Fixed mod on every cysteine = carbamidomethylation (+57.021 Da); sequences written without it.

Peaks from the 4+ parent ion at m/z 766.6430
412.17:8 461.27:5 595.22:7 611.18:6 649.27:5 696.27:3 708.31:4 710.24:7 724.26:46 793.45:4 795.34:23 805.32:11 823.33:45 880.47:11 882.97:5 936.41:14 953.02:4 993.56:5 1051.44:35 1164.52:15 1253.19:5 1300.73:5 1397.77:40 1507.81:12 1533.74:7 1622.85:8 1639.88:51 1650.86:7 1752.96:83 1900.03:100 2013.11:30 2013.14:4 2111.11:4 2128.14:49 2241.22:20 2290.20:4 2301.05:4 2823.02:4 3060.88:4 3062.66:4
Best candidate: ISSCM(+15.99)EVLDLFLNQPHAVLSSFVLAEK
Posterior probability: 0.99
PTMs: oxidation on M5 | Calculated mass: 3062.5457 Da | Share of listed intensity explained: 87% | Cleavages seen: 13 of 26 | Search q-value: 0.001 | Protein's organism: Mus musculus | Residues whose order the peaks leave open: I1-M5, N13-Q14, H16-V18, S21-K27
Labelled peaks:
* 595.22 = b5
* 724.26 = b6
* 793.45 = y7
* 795.34 = a7
* 805.32 = b7-H2O
* 823.33 = b7
* 880.47 = y8
* 936.41 = b8
* 993.56 = y9
* 1051.44 = b9
* 1164.52 = b10
* 1300.73 = y12
* 1397.77 = y13
* 1507.81 = y14-H2O
* 1622.85 = y15-NH3
* 1639.88 = y15
* 1752.96 = y16
* 1900.03 = y17
* 2013.11 = y18
* 2111.11 = y19-NH3
* 2128.14 = y19
* 2241.22 = y20

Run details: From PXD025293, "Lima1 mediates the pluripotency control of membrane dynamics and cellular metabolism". Organism of origin: Mus musculus. Experimental condition: treatment: proximity-dependent biotinylation of Lima1 interactors; extract: anti-biotin antibody enrichment of biotinylated peptides. Protein digestion was performed with trypsin. MS used: timsTOF Pro. Where isotope peaks gave a fragment's charge, it was converted to its singly charged m/z.